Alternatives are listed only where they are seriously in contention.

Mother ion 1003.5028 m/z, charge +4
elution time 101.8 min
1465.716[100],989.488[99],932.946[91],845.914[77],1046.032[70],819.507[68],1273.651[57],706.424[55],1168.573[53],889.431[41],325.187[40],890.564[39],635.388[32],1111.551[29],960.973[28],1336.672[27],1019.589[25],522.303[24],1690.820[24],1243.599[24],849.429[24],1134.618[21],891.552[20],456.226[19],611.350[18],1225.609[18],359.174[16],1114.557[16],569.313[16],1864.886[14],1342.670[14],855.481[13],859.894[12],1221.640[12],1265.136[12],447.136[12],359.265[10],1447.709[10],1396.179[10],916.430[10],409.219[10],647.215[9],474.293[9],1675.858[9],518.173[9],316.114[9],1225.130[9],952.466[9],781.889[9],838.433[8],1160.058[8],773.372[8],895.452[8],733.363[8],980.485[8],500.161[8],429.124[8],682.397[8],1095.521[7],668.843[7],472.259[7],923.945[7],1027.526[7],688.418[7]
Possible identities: {"TVAHLLALAEDSDEPINMLISSPGGHVESGDMIHDVIK": "99%"}
Mods: none | Theoretical neutral mass: 4009.9765 Da | Precursor error: +1.4 ppm | Bonds covered: 26 of 37 | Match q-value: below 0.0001 | Protein match: ATP-dependent Clp protease proteolytic subunit (clpP, P54414) | Organism: Paracoccus denitrificans | Precursor neutral mass: 4009.982 Da | Order not fixed by the main ion series: T1-H4, A9-E10, P23-H26, G30-D31, M32-I33, V36-K38
Explained peaks:
mz,ion
359.265,y_3
474.293,y_4
611.350,y_5
855.481,y_7
1027.526,y_9
1114.557,y_10
1243.599,y_11
1342.670,y_12
1690.820,y_16
845.914,y_16^2+
889.431,y_17^2+
1864.886,y_18
932.946,y_18^2+
989.488,y_19^2+
1046.032,y_20^2+
1111.551,y_21^2+
1168.573,y_22^2+
1273.651,y_24^2+
849.429,y_24^3+
409.219,b_4
522.303,b_5
635.388,b_6
706.424,b_7
819.507,b_8
1019.589,b_10
1134.618,b_11
1221.640,b_12
1336.672,b_13
668.843,b_13^2+
1465.716,b_14
733.363,b_14^2+
781.889,b_15^2+
1675.858,b_16
838.433,b_16^2+
895.452,b_17^2+
960.973,b_18^2+
923.945,y_18-18^2+
980.485,y_19-18^2+
1160.058,y_22-17^2+
1265.136,y_24-17^2+
688.418,b_7-18
1447.709,b_14-18
952.466,b_18-17^2+
316.114,internal AED
325.187,internal PIN
359.174,internal INM
447.136,internal EDSD
456.226,internal PINM
472.259,internal INML
569.313,internal PINML
682.397,internal PINMLI

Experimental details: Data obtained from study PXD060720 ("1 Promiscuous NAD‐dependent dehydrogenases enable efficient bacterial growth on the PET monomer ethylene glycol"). Biological source: Paracoccus denitrificans SD1. Protein cleavage by trypsin. Fragmentation: HCD; instrument: Orbitrap Exploris 480.